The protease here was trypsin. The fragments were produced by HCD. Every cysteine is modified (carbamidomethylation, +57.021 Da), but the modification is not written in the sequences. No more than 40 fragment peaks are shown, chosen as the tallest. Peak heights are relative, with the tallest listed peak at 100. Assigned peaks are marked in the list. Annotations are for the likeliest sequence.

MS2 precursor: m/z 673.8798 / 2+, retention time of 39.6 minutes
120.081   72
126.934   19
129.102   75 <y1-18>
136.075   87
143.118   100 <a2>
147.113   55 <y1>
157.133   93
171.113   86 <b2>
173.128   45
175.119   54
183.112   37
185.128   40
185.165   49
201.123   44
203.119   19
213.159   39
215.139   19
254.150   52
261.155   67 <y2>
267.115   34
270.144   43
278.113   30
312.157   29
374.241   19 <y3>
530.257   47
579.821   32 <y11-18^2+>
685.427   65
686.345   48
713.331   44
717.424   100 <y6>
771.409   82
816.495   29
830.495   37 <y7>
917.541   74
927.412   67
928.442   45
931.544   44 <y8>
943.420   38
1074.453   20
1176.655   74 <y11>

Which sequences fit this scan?
1) VASGTTLTEIINK - high, 99%

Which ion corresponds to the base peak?
m/z 143.118 is a2: the first 2 residues (VA), charge 1+, minus CO.

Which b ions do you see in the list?
b2.